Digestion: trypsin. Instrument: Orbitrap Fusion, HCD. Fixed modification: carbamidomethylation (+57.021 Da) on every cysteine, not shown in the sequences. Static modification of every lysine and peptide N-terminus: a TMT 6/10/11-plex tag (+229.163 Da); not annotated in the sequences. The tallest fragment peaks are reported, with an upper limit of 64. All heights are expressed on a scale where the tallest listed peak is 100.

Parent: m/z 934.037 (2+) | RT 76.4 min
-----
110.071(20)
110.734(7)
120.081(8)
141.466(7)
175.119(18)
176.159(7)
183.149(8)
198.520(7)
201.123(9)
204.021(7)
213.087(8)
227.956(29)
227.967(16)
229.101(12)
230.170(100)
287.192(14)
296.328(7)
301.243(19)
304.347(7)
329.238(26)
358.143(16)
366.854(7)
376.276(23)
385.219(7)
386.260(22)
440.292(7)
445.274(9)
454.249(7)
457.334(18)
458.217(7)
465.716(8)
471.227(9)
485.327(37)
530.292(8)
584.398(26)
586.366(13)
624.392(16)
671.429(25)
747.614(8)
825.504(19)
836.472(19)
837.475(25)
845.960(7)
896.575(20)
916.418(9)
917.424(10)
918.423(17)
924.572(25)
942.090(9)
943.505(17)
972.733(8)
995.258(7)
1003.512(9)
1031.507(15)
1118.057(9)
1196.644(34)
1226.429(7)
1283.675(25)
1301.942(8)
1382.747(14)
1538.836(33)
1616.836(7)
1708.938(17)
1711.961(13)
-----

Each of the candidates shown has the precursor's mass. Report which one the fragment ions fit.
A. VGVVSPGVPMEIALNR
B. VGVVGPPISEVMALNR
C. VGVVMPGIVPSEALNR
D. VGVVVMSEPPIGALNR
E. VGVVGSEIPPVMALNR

Chosen: A (VGVVSPGVPMEIALNR).

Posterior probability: 0.99
Explained peaks:
y(1)	175.119
cleaved tag	230.170
a(1)	301.243
b(1)	329.238
PME internal	358.143
y(3)-NH3	385.219
b(2)	386.260
a(3)	457.334
PMEI internal	471.227
b(3)	485.327
b(4)	584.398
y(5)	586.366
b(5)	671.429
b(7)	825.504
a(8)	896.575
b(8)	924.572
y(8)	943.505
y(11)	1196.644
y(12)	1283.675
y(13)	1382.747
y(15)	1538.836